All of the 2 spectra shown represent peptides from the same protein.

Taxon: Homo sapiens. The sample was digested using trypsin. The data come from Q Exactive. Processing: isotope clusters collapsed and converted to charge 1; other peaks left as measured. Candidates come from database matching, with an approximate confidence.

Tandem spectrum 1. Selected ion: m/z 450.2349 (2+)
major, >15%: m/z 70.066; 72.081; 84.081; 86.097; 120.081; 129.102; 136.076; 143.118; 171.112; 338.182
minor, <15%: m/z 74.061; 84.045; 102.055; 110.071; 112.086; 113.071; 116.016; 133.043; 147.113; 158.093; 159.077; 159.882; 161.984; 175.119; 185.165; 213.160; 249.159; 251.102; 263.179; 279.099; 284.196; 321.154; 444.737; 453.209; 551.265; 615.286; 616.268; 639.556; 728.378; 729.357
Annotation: 143.118 = a2+, 338.182 = y2+, 72.081 = imm. V, 86.097 = imm. L/I, 171.112 = b2+, 136.076 = imm. Y, 616.268 = y4+, 175.119 = y1+, 729.357 = y5+, 453.209 = y3+, 185.165 = internal VL-CO, 284.196 = b3+, 112.086 = imm. R-NH3, 321.154 = y2-NH3+, 279.099 = internal YN[+0.9840], 213.160 = internal VL, 158.093 = y1-NH3+, 251.102 = internal YN[+0.9840]-CO
Shortlist:
* AVLYN[+0.9840]YR (99%)

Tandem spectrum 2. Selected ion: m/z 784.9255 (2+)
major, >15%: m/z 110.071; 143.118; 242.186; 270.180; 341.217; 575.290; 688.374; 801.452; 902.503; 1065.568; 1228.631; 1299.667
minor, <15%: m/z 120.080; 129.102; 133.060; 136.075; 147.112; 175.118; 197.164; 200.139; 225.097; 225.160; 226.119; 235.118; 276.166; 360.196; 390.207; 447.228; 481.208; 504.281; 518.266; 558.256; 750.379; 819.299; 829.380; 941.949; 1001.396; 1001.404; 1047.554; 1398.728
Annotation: 143.118 = a1+, 242.186 = a2+, 1299.667 = y12+, 341.217 = b3+, 270.180 = b2+, 1228.631 = y11+, 902.503 = y9+, 575.290 = y6+, 1065.568 = y10+, 688.374 = y7+, 801.452 = y8+, 136.075 = imm. Y, 175.118 = y1+, 750.379 = b6-H2O+, 518.266 = y5+, 504.281 = b4+, 1398.728 = y13+, 1047.554 = y10-H2O+, 447.228 = y4+, 558.256 = y6-NH3+, 360.196 = y3+
Shortlist:
* [+57.0215]-LVAYYTLIGASGQR (85%)

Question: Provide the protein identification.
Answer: Complement C3 (C3, P01024).